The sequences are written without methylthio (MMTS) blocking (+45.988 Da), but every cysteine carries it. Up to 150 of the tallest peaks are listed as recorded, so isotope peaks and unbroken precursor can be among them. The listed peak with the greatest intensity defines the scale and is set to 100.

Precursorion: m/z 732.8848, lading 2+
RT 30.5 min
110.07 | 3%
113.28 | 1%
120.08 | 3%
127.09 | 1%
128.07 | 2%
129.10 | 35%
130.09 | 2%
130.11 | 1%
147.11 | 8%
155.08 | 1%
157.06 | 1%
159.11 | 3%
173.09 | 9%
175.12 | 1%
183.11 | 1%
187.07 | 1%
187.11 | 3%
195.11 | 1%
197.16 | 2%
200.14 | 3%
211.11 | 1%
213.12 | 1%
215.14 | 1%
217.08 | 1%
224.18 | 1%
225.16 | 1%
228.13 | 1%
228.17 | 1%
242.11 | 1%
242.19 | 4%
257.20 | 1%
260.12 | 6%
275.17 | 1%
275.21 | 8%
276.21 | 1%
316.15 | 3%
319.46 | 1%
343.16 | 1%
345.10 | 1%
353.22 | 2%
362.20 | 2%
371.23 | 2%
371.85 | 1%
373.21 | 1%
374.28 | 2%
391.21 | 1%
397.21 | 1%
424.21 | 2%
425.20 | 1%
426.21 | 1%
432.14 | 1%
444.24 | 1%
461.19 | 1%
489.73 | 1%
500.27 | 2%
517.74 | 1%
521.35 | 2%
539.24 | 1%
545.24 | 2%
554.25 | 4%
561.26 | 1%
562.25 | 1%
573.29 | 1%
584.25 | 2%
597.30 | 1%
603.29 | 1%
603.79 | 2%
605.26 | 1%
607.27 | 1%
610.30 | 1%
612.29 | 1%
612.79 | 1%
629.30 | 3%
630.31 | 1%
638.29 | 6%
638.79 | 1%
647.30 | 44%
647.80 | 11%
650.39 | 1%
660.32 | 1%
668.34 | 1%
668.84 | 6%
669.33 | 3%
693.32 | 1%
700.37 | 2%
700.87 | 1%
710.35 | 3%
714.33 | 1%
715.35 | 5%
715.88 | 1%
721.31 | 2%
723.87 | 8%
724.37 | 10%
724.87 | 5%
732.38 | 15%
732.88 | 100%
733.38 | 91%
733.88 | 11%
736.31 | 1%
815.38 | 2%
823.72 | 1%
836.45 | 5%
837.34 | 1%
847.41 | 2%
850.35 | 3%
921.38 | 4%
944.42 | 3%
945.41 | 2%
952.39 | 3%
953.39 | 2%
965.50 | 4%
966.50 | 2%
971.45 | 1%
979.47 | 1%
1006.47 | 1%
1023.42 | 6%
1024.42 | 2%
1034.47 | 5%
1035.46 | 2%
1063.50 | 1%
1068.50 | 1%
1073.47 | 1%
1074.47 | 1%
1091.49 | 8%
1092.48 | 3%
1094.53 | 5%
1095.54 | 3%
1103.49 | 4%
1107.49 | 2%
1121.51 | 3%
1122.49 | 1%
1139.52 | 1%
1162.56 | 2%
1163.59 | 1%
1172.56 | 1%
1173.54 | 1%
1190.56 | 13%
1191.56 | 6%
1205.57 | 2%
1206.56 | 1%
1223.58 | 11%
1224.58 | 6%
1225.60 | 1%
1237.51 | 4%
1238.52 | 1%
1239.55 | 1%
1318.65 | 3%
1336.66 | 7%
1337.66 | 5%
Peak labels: 147.11 y1 +K | 275.21 y2 +K | 374.28 y3 +V | 521.35 y4 +F | 650.39 y5 +E | 836.45 y7 +GE | 965.50 y8 +E | 1094.53 y9 +E | 1223.58 y10 +E | 612.29 y10++ | 1336.66 y11 +L | 668.84 y11++ | 242.19 b2 +KL | 371.23 b3 +E | 500.27 b4 +E | 815.38 b7 +EGE | 944.42 b8 +E | 1091.49 b9 +F | 1190.56 b10 +V | 1318.65 b11 +K | 129.10 y1-H2O | 130.09 y1-NH3 | 257.20 y2-H2O | 1205.57 y10-H2O | 1206.56 y10-NH3 | 603.29 y10-H2O++ | 603.79 y10-NH3++ | 660.32 y11-NH3++ | 224.18 b2-H2O | 225.16 b2-NH3 | 353.22 b3-H2O | 668.34 b6-H2O | 1073.47 b9-H2O | 1172.56 b10-H2O | 1173.54 b10-NH3 | 1063.50 a9 | 1162.56 a10 | 723.87 precursor-H2O++ | 724.37 precursor-NH3++ | 732.88 precursor++ | 120.08 immonium F | 130.11 y1-H2O isotope | 276.21 y2 isotope | 612.79 y10++ isotope | 669.33 y11++ isotope | 724.87 precursor-NH3++ isotope | 733.38 precursor++ isotope | 733.88 precursor++ 2nd isotope | 966.50 y8 isotope | 1074.47 b9-H2O isotope | 1095.54 y9 isotope | 1191.56 b10 isotope | 1224.58 y10 isotope | 1337.66 y11 isotope
Leading candidate: KLEEEGEEFVKK - almost certain
Modifications: none; Formula: C65H105N15O23; Monoisotopic mass: 1463.7508 Da; Precursor mass error: +2.9 ppm; Share of listed intensity explained: 63%; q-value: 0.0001; Measured neutral mass: 1463.755 Da

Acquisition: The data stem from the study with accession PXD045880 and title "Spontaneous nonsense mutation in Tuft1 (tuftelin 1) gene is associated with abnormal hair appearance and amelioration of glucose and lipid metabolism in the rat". Source organism: Rattus norvegicus. Sample conditions: strain: BXH6 recombinant inbred; material: liver; genotype: wild type. The enzyme used for digestion was trypsin. Acquisition: HCD on Orbitrap Exploris 480.